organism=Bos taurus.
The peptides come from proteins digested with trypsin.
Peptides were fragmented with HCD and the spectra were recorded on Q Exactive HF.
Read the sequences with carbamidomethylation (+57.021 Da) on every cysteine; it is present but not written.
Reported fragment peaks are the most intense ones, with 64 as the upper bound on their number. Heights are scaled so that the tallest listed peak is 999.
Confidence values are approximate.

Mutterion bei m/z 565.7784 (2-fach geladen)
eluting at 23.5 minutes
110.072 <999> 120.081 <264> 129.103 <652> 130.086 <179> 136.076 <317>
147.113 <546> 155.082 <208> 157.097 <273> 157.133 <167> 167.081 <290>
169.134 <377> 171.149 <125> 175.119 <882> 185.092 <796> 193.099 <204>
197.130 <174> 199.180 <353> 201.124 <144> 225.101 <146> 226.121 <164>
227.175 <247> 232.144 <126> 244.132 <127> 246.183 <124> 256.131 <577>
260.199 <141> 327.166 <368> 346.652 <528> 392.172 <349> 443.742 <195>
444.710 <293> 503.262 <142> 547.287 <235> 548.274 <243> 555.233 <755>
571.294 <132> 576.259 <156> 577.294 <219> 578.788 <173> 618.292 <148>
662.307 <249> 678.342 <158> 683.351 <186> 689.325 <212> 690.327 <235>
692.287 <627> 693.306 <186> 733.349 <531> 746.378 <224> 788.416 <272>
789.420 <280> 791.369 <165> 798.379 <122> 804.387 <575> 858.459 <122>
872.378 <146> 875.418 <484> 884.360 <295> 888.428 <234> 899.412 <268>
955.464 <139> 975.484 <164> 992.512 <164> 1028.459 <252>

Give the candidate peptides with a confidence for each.
[Acetyl]-AAAAAADEAATR
Probability correct: 99%
Could also be: -

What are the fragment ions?
157.10,a2
167.08,b2-H2O
175.12,y1
185.09,b2
226.12,int(AAT-H2O)
244.13,int(AAT)
256.13,b3
327.17,b4
547.29,y5
662.31,y6
733.35,y7
804.39,y8
875.42,y9

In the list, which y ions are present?
y1, y5, y6, y7, y8 and y9.

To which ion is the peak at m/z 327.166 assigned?
m/z 327.166 is due to b4, that is, the first 4 residues (AAAA), charge 1+.